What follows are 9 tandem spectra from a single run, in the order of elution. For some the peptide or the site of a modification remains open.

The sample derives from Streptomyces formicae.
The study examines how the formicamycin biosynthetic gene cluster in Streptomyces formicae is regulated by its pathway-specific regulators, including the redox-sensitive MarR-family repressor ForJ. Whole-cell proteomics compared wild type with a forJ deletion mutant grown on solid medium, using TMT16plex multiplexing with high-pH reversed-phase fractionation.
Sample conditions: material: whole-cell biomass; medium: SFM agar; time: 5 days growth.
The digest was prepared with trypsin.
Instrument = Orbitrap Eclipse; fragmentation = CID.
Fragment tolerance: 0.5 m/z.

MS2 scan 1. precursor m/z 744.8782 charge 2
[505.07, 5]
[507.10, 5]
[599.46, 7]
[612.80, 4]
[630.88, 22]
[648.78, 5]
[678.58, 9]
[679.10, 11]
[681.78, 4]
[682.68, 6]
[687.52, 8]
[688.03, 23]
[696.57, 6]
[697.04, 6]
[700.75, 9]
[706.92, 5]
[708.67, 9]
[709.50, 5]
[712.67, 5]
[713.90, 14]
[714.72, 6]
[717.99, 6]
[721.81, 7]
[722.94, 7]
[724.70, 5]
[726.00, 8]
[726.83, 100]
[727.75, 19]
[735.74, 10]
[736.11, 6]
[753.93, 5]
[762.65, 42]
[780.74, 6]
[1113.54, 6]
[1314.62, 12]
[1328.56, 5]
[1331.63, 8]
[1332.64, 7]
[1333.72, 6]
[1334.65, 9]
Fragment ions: 1113.54 [y11], 1314.62 [b11], 735.74 [precursor-H2O++]
Rank 1: [+304.2071]-AQGGTHGGTQDR 60%

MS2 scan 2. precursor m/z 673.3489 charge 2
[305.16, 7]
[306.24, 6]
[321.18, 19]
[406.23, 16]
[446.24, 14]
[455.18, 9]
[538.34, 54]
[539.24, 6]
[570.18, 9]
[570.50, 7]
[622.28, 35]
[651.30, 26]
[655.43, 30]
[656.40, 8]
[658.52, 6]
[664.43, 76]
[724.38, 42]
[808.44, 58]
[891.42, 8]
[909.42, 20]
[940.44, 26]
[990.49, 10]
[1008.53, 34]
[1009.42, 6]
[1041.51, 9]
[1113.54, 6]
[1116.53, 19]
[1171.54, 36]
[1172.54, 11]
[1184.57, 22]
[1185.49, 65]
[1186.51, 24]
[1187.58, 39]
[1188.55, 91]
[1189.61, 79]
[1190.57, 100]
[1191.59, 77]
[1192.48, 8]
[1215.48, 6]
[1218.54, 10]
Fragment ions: 538.34 [y4], 724.38 [y6 +GE], 940.44 [y8 +SE], 406.23 [b1 +[+304.2071]-T], 622.28 [b3 +SE], 808.44 [b5 +GE], 909.42 [b6 +T], 1008.53 [b7 +V], 1171.54 [b8 +Y], 321.18 [y2-NH3], 891.42 [b6-H2O], 990.49 [b7-H2O], 664.43 [precursor-H2O++], 539.24 [y4 iso1], 1009.42 [b7 iso1], 1172.54 [b8 iso1]
Rank 1: [+304.2071]-TSEGETVYR 99%
Molecular formula: C51[13C]7H93N13[15N]2O21 | Calculated monoisotopic mass: 1344.6846 Da | Matched intensity: 40% | Cleavages seen: 6 of 8 | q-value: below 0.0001 | Protein's organism: Streptomyces formicae

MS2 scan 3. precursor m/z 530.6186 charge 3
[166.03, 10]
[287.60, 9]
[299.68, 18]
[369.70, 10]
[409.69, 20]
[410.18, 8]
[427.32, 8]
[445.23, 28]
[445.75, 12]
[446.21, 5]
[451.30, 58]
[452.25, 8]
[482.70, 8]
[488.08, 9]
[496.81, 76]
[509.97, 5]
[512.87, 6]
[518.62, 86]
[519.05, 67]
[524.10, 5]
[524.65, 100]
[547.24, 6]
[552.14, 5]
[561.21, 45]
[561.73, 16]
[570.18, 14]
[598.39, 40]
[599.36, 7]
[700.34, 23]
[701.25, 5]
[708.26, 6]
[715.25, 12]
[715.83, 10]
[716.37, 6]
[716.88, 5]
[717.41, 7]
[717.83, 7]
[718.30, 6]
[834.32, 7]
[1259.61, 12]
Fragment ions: 451.30 [y1 +K[+304.2071]], 598.39 [y2 +F], 299.68 [y2++], 834.32 [b5], 496.81 [b7++ +GT], 570.18 [b8++ +F], 369.70 [y4-H2O++], 427.32 [y5-H2O++], 561.21 [b8-H2O++], 524.65 [precursor-H2O+++], 452.25 [y1 iso1], 599.36 [y2 iso1]
Rank 1: [+304.2071]-NANDDGTFK[+304.2071] 90%
Molecular formula: C56[13C]14H110N14[15N]4O23 | Calculated monoisotopic mass: 1588.8342 Da | Matched intensity: 49% | Cleavages seen: 3 of 8 | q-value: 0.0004

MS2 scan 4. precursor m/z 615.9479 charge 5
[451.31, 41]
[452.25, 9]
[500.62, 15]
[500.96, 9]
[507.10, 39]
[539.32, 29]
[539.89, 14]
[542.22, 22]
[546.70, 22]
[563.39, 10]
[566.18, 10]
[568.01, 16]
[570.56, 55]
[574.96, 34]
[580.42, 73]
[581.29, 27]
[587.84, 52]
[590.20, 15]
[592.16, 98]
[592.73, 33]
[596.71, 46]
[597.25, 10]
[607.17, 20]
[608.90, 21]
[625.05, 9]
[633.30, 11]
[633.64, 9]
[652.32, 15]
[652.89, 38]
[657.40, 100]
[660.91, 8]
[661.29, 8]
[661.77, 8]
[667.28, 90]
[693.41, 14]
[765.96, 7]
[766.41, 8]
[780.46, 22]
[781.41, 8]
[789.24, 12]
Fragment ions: 451.31 [y1 +K[+304.2071]], 580.42 [y2 +E], 693.41 [y3 +L], 780.46 [y4 +S], 587.84 [b11+++], 667.28 [b13+++ +HT], 766.41 [b16+++ +PSL], 452.25 [y1 iso1], 581.29 [y2 iso1], 781.41 [y4 iso1]
Rank 1: [+304.2071]-RPGNQNK[+304.2071]DGNAHTPSLSLEK[+304.2071] 90%
Molecular formula: C113[13C]21H222N34[15N]6O41 | Calculated monoisotopic mass: 3074.7043 Da | Matched intensity: 32% | Cleavages seen: 6 of 19 | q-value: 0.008 | Protein's organism: Streptomyces formicae

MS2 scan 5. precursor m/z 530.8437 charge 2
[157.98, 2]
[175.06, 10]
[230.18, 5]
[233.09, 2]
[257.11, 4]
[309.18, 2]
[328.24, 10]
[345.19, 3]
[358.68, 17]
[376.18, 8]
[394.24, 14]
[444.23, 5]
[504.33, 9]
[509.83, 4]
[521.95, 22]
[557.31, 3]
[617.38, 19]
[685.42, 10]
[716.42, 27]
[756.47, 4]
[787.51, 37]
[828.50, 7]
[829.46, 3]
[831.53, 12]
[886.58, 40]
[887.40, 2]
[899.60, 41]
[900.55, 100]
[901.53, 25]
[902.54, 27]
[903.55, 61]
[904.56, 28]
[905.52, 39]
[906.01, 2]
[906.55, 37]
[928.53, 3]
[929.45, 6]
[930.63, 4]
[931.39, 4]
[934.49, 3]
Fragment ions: 175.06 [y1 +R], 345.19 [y3 +AV], 444.23 [y4 +V], 557.31 [y5 +L], 685.42 [y6 +Q], 376.18 [b1 +[+304.2071]-A], 504.33 [b2 +Q], 617.38 [b3 +L], 716.42 [b4 +V], 787.51 [b5 +A], 886.58 [b6 +V], 157.98 [y1-NH3], 257.11 [y2-NH3], 328.24 [y3-NH3], 521.95 [precursor-H2O++], 887.40 [b6 iso1]
Rank 1: [+304.2071]-AQLVAVR 99%
Molecular formula: C41[13C]7H86N12[15N]2O12 | Calculated monoisotopic mass: 1059.6725 Da | Matched intensity: 32% | Cleavages seen: 6 of 6 | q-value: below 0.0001 | Protein's organism: Streptomyces formicae

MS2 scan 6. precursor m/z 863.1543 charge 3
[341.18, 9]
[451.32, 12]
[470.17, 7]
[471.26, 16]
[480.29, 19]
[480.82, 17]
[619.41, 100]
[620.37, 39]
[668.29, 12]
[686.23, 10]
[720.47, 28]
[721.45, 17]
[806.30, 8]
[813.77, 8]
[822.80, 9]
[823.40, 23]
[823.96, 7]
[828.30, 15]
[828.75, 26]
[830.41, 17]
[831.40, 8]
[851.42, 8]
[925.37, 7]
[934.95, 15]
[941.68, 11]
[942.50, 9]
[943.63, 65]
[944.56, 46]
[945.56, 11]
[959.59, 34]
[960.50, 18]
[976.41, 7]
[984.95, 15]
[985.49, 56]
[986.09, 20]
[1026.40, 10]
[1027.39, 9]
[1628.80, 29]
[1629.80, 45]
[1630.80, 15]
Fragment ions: 451.32 [y1 +K[+304.2071]], 619.41 [y3 +PA], 720.47 [y4 +T], 959.59 [y7 +PAA], 480.29 [y7++], 823.40 [y13++], 830.41 [b5], 943.63 [b6 +L], 1628.80 [b12], 934.95 [b15++ +PAA], 985.49 [b16++ +T], 925.37 [b15-H2O++], 620.37 [y3 iso1], 721.45 [y4 iso1], 831.40 [b5 iso1], 944.56 [b6 iso1], 960.50 [y7 iso1]
Rank 1: [+304.2071]-LLAEVLPQDESEPAATPAK[+304.2071] 90%
Molecular formula: C103[13C]14H193N23[15N]4O37 | Calculated monoisotopic mass: 2586.4402 Da | Matched intensity: 64% | Cleavages seen: 6 of 18 | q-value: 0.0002 | Protein's organism: Streptomyces formicae

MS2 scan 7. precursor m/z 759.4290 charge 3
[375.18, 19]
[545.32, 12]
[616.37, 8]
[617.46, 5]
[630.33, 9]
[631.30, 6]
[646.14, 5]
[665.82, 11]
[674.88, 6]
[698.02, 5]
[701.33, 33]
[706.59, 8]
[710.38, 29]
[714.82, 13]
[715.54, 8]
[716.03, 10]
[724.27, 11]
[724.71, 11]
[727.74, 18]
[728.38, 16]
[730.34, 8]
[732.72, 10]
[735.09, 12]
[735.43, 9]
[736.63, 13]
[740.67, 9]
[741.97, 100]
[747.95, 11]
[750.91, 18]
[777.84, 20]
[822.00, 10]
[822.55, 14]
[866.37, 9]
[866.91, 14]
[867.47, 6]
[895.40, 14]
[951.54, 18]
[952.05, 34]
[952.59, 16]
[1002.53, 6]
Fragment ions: 375.18 [y3 +TVR], 616.37 [y6 +AGI], 630.33 [b11++], 724.27 [b13++ +ST], 866.91 [b16++ +TLA], 895.40 [b17++ +G], 951.54 [b18++ +I], 1002.53 [b19++ +T], 822.00 [b15-H2O++], 545.32 [y5 or y11++]
Rank 1: [+304.2071]-DEGVVLGVGGASTTLAGITVR 60%

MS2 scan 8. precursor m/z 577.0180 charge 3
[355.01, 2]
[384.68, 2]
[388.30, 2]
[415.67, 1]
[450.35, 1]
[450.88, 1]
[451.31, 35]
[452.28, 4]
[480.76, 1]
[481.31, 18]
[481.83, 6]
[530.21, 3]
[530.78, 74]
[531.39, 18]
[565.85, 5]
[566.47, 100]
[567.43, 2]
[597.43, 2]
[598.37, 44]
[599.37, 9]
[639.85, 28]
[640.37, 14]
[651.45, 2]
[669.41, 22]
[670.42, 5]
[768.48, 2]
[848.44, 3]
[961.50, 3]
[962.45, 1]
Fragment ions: 451.31 [y1 +K[+304.2071]], 598.37 [y2 +F], 669.41 [y3 +A], 768.48 [y4 +V], 848.44 [b5], 961.50 [b6 +L], 481.31 [b6++], 530.78 [b7++ +V], 566.47 [b8++ +A], 639.85 [b9++ +F], 651.45 [y3-H2O], 452.28 [y1 iso1], 599.37 [y2 iso1], 670.42 [y3 iso1], 962.45 [b6 iso1]
Rank 1: [+304.2071]-AELTELVAFK[+304.2071] 99%
Molecular formula: C68[13C]14H135N13[15N]4O22 | Calculated monoisotopic mass: 1728.0319 Da | Matched intensity: 85% | Cleavages seen: 5 of 9 | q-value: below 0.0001 | Protein's organism: Streptomyces formicae

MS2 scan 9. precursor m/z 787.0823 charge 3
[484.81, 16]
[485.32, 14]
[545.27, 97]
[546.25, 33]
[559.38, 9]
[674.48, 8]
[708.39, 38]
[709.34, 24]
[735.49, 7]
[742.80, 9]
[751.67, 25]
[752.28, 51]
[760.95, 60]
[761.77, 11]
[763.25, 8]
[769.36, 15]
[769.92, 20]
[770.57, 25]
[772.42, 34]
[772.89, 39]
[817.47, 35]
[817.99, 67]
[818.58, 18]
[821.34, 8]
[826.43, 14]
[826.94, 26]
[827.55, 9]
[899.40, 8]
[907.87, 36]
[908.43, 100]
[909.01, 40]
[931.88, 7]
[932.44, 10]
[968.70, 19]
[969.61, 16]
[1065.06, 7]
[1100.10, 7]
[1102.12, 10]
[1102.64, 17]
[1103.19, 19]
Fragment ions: 545.27 [y5], 708.39 [y6 +Y], 821.34 [y7 +L], 735.49 [b4], 769.92 [b11++], 826.94 [b12++ +L], 908.43 [b13++ +Y], 760.95 [b11-H2O++], 817.47 [b12-H2O++], 546.25 [y5 iso1]
Rank 1: [+304.2071]-VALFLTC[+57.0215]VNDTLYPDTGR 60%